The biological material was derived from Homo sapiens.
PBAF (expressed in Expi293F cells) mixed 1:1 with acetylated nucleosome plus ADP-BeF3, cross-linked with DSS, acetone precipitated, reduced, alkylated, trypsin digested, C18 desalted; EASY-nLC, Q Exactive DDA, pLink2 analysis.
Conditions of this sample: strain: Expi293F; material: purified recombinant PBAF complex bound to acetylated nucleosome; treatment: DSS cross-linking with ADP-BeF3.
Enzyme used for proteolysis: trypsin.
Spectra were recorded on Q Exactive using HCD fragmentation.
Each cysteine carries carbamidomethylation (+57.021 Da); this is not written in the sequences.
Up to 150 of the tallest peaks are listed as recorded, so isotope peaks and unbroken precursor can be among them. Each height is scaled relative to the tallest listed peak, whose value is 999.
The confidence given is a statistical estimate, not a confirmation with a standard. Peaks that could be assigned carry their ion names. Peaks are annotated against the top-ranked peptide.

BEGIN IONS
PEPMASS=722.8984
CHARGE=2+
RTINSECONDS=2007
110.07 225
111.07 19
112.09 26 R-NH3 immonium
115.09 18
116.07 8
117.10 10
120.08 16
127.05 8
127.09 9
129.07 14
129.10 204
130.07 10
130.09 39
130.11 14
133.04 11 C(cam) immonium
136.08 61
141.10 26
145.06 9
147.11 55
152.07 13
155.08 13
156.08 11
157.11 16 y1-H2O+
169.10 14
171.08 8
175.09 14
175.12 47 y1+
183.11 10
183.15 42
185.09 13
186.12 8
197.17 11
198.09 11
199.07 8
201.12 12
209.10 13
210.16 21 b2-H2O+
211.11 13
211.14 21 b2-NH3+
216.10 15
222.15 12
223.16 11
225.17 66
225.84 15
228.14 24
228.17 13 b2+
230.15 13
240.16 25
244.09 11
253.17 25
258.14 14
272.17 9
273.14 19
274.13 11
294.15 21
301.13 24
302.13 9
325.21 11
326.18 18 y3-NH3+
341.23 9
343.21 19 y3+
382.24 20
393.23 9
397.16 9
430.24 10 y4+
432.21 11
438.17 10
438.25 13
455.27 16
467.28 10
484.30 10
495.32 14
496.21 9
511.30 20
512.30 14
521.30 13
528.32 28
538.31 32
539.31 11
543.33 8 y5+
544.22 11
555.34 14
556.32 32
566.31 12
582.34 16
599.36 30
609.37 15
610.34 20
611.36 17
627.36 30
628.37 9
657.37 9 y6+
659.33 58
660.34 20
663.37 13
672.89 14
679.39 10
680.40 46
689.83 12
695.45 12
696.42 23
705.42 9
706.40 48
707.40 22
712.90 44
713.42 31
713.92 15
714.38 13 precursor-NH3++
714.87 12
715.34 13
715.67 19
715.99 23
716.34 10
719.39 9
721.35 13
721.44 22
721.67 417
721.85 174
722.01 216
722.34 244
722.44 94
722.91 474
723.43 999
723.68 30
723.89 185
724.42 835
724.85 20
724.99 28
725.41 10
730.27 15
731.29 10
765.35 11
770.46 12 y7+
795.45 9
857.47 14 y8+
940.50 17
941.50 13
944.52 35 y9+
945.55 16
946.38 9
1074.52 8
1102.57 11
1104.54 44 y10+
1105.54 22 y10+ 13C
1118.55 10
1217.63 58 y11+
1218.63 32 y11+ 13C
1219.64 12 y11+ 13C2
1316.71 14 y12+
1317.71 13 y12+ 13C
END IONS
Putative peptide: KVLCSSLNLSPAR - very likely
Elemental formula: C61H109N19O19S
Mass error: -3.1 ppm
Intensity explained: 7%
Cleavages seen: 11 of 12
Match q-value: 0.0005
Observed mass: 1443.782 Da
Termini: one end was not made by the enzyme
Order not shown by the fragments: P11-A12